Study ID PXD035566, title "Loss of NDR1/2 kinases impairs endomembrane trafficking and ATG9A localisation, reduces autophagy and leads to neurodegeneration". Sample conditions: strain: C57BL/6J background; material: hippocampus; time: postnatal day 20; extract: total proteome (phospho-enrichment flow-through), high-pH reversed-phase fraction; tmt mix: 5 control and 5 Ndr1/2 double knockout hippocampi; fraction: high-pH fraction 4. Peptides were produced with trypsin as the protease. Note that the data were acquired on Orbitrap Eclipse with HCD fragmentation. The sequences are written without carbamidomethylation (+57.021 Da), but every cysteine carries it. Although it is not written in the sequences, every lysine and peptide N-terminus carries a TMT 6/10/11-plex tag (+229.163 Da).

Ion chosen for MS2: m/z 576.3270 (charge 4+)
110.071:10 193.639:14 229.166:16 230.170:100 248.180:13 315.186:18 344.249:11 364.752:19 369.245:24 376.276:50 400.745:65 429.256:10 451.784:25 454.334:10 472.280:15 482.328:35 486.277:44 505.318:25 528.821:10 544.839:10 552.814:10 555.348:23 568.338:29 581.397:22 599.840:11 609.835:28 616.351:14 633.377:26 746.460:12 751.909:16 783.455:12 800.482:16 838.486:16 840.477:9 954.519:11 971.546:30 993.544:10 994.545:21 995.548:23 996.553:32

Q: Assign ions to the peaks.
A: y1 at 376.28, y2 at 505.32, y3 at 633.38, y4 at 746.46, y5++ at 451.78, y7++ at 552.81, y8++ at 609.84, y11++ at 751.91, b1++ at 193.64, b5 at 800.48, b5++ at 400.75, b6++ at 429.26, b7 at 971.55, b7++ at 486.28, b9++ at 599.84, y3-NH3 at 616.35, b2-NH3 at 482.33, b3-NH3 at 581.40, b5-NH3 at 783.46, b6-NH3 at 840.48, b7-NH3 at 954.52, cleaved tag at 230.17

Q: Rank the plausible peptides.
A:
- RLVSDGNINSDRIQEK [0.99]

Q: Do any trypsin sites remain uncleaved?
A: Cleavage did not occur after R1 and R12; the total is 2.